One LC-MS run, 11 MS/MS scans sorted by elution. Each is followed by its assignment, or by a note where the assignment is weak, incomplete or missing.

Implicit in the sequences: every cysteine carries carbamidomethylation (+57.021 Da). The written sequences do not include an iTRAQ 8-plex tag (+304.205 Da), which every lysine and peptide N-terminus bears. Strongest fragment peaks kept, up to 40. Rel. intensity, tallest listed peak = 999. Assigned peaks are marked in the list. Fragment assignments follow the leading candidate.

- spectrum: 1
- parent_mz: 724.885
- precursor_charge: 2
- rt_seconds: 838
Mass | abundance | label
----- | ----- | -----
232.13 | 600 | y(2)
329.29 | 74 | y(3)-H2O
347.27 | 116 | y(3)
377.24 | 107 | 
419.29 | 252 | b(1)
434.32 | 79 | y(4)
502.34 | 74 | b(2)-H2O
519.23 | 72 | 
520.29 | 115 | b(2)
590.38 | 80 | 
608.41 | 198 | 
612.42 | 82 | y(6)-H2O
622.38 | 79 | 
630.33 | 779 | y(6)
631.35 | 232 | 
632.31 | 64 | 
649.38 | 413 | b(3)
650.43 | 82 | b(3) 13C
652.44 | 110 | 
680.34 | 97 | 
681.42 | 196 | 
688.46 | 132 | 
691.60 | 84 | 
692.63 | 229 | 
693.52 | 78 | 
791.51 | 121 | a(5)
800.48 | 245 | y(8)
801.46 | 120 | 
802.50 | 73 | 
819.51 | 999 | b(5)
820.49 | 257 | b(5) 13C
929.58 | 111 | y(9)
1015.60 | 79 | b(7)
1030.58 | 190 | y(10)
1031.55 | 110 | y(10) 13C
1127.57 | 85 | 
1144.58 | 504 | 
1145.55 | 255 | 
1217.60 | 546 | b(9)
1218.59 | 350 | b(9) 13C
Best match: NTEAVPVSN(+0.98)GR
Reliability: high, 99%
Calculated monoisotopic mass: 1447.7574 Da
Intensity explained: 67%
From protein: Peroxisomal ATPase PEX1 (Pex1, D3ZZB2)
Position in protein: 221-231
Order taken from the database: A4-V5, P6-V7, G10-R11

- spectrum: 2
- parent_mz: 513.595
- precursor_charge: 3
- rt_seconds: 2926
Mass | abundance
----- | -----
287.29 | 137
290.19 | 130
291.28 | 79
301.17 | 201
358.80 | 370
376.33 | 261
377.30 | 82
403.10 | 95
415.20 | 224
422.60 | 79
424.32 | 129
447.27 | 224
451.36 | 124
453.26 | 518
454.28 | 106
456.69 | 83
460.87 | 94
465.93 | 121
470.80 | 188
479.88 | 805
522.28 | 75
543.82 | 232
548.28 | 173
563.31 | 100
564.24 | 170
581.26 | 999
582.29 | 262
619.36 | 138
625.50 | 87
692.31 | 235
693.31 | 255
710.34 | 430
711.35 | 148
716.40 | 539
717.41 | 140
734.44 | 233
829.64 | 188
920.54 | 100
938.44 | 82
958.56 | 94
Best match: no peptide assigned

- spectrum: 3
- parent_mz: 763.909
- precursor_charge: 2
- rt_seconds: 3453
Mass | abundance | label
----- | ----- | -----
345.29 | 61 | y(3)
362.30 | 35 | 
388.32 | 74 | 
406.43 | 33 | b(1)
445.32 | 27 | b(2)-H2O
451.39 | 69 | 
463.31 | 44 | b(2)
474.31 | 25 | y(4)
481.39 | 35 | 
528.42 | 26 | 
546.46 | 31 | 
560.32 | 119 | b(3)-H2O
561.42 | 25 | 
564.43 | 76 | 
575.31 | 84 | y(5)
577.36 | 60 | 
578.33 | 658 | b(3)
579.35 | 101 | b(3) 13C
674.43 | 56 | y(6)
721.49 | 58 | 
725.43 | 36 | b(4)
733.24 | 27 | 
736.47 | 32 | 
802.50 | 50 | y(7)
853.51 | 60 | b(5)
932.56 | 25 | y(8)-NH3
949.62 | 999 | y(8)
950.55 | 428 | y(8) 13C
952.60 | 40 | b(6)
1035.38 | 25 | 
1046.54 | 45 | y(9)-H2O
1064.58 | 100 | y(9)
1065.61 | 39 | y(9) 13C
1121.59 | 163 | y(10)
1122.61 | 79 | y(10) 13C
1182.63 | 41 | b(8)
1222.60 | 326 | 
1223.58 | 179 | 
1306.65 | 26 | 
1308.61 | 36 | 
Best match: TGN(+0.98)FQVTELGR
Reliability: high, 99%
Calculated monoisotopic mass: 1525.8043 Da
Intensity explained: 74%
Order taken from the database: L9-R11

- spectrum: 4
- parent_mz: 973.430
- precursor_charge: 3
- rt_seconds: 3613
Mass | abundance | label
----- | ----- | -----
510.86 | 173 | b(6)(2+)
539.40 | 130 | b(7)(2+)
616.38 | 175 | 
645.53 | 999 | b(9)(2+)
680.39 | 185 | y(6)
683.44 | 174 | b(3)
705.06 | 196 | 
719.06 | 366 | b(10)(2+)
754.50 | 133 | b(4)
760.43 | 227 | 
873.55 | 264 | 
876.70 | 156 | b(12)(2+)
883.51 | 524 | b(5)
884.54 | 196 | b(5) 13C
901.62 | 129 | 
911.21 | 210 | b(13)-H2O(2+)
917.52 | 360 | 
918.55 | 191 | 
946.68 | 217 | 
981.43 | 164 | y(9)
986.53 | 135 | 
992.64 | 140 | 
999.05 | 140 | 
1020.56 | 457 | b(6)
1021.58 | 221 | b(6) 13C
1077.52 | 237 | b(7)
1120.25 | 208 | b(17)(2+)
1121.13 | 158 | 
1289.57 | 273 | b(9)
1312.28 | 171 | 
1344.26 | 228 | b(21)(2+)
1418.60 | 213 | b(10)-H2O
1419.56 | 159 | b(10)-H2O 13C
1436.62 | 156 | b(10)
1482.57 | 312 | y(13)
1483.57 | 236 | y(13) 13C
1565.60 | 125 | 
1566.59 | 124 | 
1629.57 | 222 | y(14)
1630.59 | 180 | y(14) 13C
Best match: SYQAEHGPDFPW(+31.99)SVGEDM(+15.99)SVDGR
Reliability: fairly high, 85%
Calculated monoisotopic mass: 2917.2768 Da
Intensity explained: 70%
Order taken from the database: S1-Q3, P8-D9, P11-W12, S13-V14, G15-D17, M18-D21, G22-R23

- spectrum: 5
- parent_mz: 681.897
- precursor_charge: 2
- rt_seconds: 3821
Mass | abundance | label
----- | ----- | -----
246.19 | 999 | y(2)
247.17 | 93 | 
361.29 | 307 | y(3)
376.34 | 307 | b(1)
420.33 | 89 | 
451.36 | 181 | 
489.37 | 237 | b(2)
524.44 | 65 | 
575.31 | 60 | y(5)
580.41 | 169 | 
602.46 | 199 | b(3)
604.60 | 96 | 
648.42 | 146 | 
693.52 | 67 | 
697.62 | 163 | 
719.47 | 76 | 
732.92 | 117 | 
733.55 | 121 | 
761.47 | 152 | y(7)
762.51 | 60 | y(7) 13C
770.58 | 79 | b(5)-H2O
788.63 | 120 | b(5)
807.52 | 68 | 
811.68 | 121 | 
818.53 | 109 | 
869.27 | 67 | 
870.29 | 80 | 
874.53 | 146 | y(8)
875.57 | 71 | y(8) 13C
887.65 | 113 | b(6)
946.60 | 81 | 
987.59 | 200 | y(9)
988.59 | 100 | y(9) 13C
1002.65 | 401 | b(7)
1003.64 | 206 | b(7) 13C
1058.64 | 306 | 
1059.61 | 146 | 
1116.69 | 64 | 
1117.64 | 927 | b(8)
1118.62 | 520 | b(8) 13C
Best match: ALLSVVDN(+0.98)AR
Reliability: high, 99%
Calculated monoisotopic mass: 1361.7821 Da
Intensity explained: 68%
From protein: 5'-3' exonuclease PLD3 (Pld3, Q5FVH2)
Position in protein: 308-317
Order taken from the database: S4-V5, A9-R10

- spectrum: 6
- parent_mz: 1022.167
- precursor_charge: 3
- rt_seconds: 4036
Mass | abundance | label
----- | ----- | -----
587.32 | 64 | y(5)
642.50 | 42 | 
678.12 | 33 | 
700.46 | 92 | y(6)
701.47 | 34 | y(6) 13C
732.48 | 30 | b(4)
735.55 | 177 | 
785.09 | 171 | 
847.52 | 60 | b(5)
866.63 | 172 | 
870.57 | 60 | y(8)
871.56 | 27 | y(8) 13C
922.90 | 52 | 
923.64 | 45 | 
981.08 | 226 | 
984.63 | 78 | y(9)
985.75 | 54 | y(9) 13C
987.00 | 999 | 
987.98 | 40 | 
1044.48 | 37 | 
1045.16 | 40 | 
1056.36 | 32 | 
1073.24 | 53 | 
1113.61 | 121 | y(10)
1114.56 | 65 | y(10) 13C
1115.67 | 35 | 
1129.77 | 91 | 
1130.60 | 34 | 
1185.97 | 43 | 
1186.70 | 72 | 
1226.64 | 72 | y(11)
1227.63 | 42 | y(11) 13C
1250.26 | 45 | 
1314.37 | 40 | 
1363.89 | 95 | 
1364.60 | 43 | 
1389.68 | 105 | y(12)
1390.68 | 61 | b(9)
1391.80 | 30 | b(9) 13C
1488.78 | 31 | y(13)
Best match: VVNDDCTH(+15.99)EADVYIENGIIQQVGR
Reliability: very low, 35%

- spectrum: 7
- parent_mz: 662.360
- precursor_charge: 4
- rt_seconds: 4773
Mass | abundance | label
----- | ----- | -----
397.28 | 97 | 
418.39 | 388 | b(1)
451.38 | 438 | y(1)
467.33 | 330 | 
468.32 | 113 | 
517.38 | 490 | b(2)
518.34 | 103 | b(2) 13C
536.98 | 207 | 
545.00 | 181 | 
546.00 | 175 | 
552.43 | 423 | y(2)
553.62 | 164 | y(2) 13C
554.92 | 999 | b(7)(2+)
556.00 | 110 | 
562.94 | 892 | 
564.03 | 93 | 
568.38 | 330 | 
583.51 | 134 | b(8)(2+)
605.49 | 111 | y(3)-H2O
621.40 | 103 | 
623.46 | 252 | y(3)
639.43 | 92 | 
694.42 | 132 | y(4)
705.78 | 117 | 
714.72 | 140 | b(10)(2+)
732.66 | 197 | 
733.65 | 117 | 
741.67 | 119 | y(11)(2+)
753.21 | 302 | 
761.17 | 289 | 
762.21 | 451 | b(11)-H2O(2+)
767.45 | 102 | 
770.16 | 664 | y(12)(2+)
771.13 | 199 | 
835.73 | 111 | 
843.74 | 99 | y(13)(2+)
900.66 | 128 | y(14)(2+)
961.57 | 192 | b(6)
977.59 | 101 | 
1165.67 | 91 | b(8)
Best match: LVSQDNFGFDLP(+15.99)AVEAATK
Reliability: medium, 70%

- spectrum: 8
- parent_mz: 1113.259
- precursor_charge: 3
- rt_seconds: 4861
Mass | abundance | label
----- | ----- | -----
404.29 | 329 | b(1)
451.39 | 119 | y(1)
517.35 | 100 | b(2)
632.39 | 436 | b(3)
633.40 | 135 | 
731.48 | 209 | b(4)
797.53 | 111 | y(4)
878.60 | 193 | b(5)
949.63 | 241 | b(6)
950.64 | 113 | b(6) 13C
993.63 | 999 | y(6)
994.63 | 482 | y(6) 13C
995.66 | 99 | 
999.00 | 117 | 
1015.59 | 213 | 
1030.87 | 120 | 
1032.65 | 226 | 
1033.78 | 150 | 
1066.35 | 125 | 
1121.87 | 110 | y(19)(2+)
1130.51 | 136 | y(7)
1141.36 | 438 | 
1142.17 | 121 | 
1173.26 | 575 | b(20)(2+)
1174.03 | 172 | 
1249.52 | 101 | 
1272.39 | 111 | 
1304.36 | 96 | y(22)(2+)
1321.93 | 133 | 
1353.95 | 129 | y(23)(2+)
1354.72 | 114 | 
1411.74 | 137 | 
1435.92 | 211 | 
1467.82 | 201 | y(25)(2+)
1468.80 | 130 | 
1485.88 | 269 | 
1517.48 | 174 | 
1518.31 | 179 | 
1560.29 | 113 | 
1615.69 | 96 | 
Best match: VIDVFAM(+15.99)PQSGTGVSVEAVDPVFQAK with a sodium ion in place of a proton (+21.982 Da) (unlocalised)
Reliability: medium, 80%
Other candidates: VIDVFAMP(+15.99)QSGTGVSVEAVDPVFQAK with a sodium ion in place of a proton (+21.982 Da) (unlocalised) - very low, 5%
These differ only in where the modification sits.

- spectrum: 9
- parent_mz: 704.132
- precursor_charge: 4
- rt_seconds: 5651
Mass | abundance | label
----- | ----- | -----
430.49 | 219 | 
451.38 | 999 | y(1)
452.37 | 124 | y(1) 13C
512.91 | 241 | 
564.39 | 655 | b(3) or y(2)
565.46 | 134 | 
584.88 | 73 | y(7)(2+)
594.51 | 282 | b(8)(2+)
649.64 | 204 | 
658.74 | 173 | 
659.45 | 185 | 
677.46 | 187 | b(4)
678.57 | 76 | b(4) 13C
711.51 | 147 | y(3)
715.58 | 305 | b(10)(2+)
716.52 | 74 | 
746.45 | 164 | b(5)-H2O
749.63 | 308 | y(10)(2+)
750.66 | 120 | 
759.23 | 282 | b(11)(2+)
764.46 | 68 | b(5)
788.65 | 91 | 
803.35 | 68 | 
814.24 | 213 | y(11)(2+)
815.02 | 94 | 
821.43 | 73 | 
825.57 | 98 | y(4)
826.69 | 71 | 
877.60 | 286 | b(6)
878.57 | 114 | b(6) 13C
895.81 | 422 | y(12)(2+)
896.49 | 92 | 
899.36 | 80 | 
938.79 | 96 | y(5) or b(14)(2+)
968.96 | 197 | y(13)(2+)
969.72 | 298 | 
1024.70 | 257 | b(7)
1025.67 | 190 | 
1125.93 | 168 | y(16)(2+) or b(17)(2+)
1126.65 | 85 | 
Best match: STAISLFYELSEN(+0.98)DLNFIK
Reliability: medium, 70%
Other candidates: STAISLFYELSENDLN(+0.98)FIK - very low, 20%
These differ only in where the modification sits.
From protein: Elongation factor 2 (Eef2, P05197)
Position in protein: 72-90

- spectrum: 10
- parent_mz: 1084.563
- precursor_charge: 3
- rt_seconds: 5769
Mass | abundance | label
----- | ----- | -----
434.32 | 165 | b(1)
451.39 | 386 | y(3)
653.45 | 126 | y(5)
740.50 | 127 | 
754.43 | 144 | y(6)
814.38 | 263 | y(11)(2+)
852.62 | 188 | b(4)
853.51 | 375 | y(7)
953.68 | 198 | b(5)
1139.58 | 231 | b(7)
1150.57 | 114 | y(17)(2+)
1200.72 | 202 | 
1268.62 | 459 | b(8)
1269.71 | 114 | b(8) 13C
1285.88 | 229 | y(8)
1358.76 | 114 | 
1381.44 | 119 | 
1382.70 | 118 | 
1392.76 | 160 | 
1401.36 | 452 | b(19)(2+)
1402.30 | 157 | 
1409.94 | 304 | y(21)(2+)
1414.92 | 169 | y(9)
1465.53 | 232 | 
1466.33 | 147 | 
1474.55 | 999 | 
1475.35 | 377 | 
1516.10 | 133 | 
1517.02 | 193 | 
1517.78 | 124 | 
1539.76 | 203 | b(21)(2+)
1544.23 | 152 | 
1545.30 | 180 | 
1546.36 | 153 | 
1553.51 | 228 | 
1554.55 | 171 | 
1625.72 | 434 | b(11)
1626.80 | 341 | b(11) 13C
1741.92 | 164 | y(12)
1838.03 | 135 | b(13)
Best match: ESW(+31.99)LTGEEIEDIVEKVTSDYIR
Reliability: fairly high, 85%
Calculated monoisotopic mass: 3250.6706 Da
Intensity explained: 56%
From protein: IQ motif containing GTPase activating protein 2 (Iqgap2, A0A8I6AM38)
Position in protein: 632-653
Order taken from the database: S2-L4, G6-E7, I9-E10, I12-V13, S18-D19, Y20-I21

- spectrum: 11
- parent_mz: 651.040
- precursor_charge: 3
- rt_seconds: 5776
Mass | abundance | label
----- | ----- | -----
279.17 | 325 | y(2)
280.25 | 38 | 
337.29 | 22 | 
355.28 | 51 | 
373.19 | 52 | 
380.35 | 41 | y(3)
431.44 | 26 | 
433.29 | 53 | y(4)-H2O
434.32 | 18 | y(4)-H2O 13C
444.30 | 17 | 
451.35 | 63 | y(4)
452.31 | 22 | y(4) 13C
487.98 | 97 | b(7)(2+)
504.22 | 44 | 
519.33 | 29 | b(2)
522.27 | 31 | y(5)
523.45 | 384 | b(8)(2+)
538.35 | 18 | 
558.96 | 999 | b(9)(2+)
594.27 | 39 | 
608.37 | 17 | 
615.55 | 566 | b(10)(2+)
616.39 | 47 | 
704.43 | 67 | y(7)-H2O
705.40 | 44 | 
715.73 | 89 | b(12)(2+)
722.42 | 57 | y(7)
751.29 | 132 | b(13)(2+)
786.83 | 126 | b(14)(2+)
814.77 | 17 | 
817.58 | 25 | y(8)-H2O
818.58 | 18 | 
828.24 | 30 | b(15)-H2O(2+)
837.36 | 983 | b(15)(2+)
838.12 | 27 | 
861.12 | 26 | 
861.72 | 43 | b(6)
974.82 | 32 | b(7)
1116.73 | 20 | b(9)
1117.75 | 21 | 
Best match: TISALAIAALAEAATPY
Reliability: fairly high, 90%
Calculated monoisotopic mass: 1950.0980 Da
Intensity explained: 89%
From protein: Splicing factor 3B subunit 1 (Sf3b1, G3V7T6)
Position in protein: 703-719
Order taken from the database: T1-I2, S3-A6, A11-E12, P16-Y17

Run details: In terms of species, the sample is from Rattus rattus. Conditions of this sample: material: INS-1E insulinoma cells; strain: INS-1E. Enzyme: trypsin. The fragmentation method was CID, and the measurements were made on LTQ Orbitrap Velos. Expect fragment mass errors of up to 0.5 m/z.